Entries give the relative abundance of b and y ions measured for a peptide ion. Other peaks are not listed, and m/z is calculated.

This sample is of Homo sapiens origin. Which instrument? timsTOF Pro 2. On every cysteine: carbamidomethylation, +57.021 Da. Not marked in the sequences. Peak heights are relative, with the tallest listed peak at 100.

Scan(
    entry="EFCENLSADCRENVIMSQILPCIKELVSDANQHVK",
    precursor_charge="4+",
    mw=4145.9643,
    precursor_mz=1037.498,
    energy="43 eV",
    mz_values=[437.149,793.319,862.854,869.451,919.396,925.993,951.388,982.535,997.506,1046.565,1090.081,1155.601,1212.143,1261.677],
    intensity_values=[52,31,72,72,94,52,23,38,100,83,56,59,91,77],
    ion=["b3","b6","b14++","y15++","b15++","y16++","b8","y17++","y9","y18++","y19++","y20++","y21++","y22++"]
)

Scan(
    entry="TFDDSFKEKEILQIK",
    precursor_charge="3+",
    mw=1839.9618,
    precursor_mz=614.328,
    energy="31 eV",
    mz_values=[249.123,364.150,388.255,501.340,564.853,614.280,614.424,681.903,727.364,739.417,743.466,791.393,796.930,870.464,871.561,970.415,1000.604],
    intensity_values=[40,48,37,29,64,50,100,59,59,67,35,32,82,54,32,35,51],
    ion=["b2","b3","y3","y4","y9++","b10++","y5","y11++","b12++","y12++","y6","b13++","y13++","y14++","y7","b8","y8"]
)

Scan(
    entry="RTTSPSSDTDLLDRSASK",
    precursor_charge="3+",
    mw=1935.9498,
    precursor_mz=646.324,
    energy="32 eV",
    mz_values=[445.259,776.426,816.895,832.380,1048.454,1394.676],
    intensity_values=[100,8,44,56,48,64],
    ion=["y8++","y7","b15++","b8","b10","y13"]
)